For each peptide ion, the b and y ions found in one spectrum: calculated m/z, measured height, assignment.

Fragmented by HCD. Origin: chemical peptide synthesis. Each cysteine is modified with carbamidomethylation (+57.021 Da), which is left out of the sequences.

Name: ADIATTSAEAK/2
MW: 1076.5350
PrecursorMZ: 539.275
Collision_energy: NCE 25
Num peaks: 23
147.113 4 y_1
187.071 32 b_2
218.150 16 y_2
300.155 100 b_3
347.193 5 y_3
354.182 3 y_7(2+)
371.193 35 b_4
389.701 1 y_8(2+)
418.230 7 y_4
446.243 25 y_9(2+)
472.240 8 b_5
503.756 1 y_10(2+)
505.262 18 y_5
573.288 1 b_6
606.309 35 y_6
660.320 1 b_7
707.357 94 y_7
731.357 1 b_8
778.394 99 y_8
860.400 1 b_9
891.478 15 y_9
931.437 1 b_10
1006.505 3 y_10

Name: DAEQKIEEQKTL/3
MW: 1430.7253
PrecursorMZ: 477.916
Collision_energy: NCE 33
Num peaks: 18
132.102 33 y_1
187.071 100 b_2
233.150 57 y_2
286.637 1 b_5(2+)
316.114 17 b_3
361.245 34 y_3
444.173 9 b_4
489.303 16 y_4
494.787 25 y_8(2+)
558.817 21 y_9(2+)
572.267 5 b_5
618.346 16 y_5
623.338 24 y_10(2+)
658.856 6 y_11(2+)
685.352 7 b_6
747.388 20 y_6
860.472 14 y_7
988.567 8 y_8

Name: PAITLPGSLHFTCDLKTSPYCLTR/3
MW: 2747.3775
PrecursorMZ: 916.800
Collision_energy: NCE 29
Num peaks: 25
169.097 32 b_2
175.119 9 y_1
282.181 20 b_3
383.229 29 b_4
496.313 9 b_5
563.290 3 y_9(2+)
807.884 4 y_13(2+)
812.414 4 b_15(2+)
881.419 4 y_14(2+)
896.429 13 y_7
949.948 6 y_15(2+)
997.477 13 y_8
1006.490 4 y_16(2+)
1050.006 6 y_17(2+)
1078.517 4 y_18(2+)
1125.572 11 y_9
1127.043 100 y_19(2+)
1183.585 11 y_20(2+)
1234.109 14 y_21(2+)
1238.656 7 y_10
1290.651 6 y_22(2+)
1353.683 7 y_11
1513.714 3 y_12
1614.761 5 y_13
1761.830 3 y_14

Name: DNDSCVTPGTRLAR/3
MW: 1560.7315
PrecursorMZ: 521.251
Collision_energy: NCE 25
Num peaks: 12
175.119 4 y_1
230.077 24 b_2
345.104 14 b_3
385.735 31 y_7(2+)
432.136 6 b_4
436.259 52 y_8(2+)
485.793 74 y_9(2+)
565.809 76 y_10(2+)
592.167 2 b_5
609.325 86 y_11(2+)
666.838 100 y_12(2+)
1387.627 1 b_13

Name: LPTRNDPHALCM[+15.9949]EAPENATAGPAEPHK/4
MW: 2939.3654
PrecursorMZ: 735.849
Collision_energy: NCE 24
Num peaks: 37
147.113 5 y_1
284.172 3 y_2
339.682 16 y_6(2+)
368.193 16 y_7(2+)
381.224 22 y_3
403.711 10 y_8(2+)
454.235 10 y_9(2+)
501.759 7 b_9(2+)
517.906 9 b_13(3+)
541.585 8 b_14(3+)
546.775 4 y_11(2+)
558.301 6 b_10(2+)
638.317 7 b_11(2+)
654.965 6 b_17(3+)
659.823 14 y_13(2+)
678.357 44 y_6
678.644 54 b_18(3+)
695.341 11 y_14(2+)
697.363 100 b_6
712.326 20 b_19(3+)
736.005 92 b_20(3+)
748.677 27 y_21(3+)
776.356 19 b_13(2+)
806.416 56 y_8
811.874 91 b_14(2+)
833.380 4 y_16(2+)
907.463 35 y_9
913.396 5 y_17(2+)
924.922 18 b_16(2+)
981.943 18 b_17(2+)
1005.456 3 y_19(2+)
1017.462 20 b_18(2+)
1067.986 3 b_19(2+)
1092.543 5 y_11
1103.504 8 b_20(2+)
1132.015 5 b_21(2+)
1318.639 5 y_13

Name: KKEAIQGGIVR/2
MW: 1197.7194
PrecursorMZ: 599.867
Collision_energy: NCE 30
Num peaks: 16
175.119 16 y_1
257.197 26 b_2
274.187 3 y_2
386.240 13 b_3
444.293 3 y_4
457.277 11 b_4
501.314 24 y_5
535.819 85 y_10(2+)
570.361 15 b_5
629.373 43 y_6
698.420 5 b_6
742.457 27 y_7
813.494 41 y_8
942.537 100 y_9
1024.615 6 b_10
1070.632 23 y_10